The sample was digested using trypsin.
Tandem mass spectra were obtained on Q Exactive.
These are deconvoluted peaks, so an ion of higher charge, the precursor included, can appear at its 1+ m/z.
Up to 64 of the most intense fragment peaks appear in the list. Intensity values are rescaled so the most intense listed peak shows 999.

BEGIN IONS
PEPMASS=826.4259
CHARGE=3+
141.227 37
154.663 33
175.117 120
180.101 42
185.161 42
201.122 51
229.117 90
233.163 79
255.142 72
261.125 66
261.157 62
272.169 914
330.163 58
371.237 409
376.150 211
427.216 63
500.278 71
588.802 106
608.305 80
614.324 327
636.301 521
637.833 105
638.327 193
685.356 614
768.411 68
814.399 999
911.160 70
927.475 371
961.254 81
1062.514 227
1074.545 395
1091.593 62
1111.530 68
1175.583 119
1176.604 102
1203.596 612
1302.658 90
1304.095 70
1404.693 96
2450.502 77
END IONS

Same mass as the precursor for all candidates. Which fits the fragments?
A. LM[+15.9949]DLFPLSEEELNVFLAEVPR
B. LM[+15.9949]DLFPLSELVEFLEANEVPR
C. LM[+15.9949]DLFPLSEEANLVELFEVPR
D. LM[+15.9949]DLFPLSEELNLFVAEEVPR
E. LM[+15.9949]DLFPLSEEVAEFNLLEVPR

The answer is B, LM[+15.9949]DLFPLSELVEFLEANEVPR. Looking at matched b and y ions, we get 8 for A, 16 for B, 8 for C, 8 for D and 8 for E.

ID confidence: 99%
Peak identities: 175.12 = y1; 201.12 = internal LS; 229.12 = internal DL; 233.16 = internal LF-CO; 255.14 = y2-NH3; 261.13 = b2; 261.16 = internal LF; 272.17 = y2; 330.16 = internal LSE; 371.24 = y3; 376.15 = b3; 427.22 = internal PLSE; 500.28 = y4; 608.31 = a5; 614.32 = y5; 636.30 = b5; 685.36 = y6; 814.40 = y7; 927.48 = y8; 1062.51 = b9; 1074.55 = y9; 1175.58 = b10; 1203.60 = y10; 1302.66 = y11